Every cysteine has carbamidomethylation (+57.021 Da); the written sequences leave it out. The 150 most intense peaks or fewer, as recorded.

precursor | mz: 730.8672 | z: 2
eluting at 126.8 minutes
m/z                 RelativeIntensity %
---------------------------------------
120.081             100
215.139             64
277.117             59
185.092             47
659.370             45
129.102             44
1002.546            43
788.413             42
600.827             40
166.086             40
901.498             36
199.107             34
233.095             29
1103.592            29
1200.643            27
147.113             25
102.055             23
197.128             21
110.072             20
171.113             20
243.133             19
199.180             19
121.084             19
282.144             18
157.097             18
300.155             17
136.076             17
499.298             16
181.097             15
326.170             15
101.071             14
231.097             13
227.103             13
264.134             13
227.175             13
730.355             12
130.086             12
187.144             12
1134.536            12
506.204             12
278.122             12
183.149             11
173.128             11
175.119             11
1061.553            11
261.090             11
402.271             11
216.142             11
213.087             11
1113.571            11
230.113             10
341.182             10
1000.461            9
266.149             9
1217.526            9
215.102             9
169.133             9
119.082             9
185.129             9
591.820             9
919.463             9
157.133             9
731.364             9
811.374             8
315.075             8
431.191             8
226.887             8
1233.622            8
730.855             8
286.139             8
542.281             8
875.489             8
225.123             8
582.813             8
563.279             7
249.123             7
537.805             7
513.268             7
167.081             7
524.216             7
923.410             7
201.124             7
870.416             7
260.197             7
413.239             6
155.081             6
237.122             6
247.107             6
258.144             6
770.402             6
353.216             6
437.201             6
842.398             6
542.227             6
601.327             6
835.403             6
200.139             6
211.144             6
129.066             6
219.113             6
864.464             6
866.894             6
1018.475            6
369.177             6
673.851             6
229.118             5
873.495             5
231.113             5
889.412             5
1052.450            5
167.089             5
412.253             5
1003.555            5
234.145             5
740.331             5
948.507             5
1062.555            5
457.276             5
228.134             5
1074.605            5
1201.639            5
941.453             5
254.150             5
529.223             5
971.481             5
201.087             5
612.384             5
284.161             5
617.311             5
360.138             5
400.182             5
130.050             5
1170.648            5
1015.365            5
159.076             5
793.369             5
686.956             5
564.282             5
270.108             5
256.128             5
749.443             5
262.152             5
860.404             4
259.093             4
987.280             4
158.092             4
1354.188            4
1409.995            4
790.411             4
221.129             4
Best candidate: EMPTTLEGAEAAIK, probability 0.99
Modifications: none
Bonds covered: 9 of 13
Protein match: Spectrin beta chain, non-erythrocytic 1 (SPTBN1, Q01082)
Taxon: Homo sapiens
Order taken from the database: E1-M2, G8-E10
Fragment annotation: 102.055 (a1), 129.102 (y1-H2O), 130.086 (y1-NH3), 147.113 (y1), 233.095 (a2), 260.197 (y2), 261.090 (b2), 282.144 (int(PTT-H2O)), 300.155 (int(PTT)), 402.271 (y4), 413.239 (int(PTTL)), 542.227 (b5-H2O), 542.281 (int(PTTLE)), 591.820 (y12-H2O^2+), 600.827 (y12^2+), 601.327 (y12^2+ isotope), 659.370 (y7), 770.402 (y8-H2O), 788.413 (y8), 901.498 (y9), 1002.546 (y10), 1003.555 (y10 isotope), 1103.592 (y11), 1200.643 (y12), 1201.639 (y12 isotope)

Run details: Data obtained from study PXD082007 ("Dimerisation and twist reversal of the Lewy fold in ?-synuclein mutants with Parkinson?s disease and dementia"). Sample species: Homo sapiens. The peptides result from digestion with trypsin. Ions fragmented via HCD.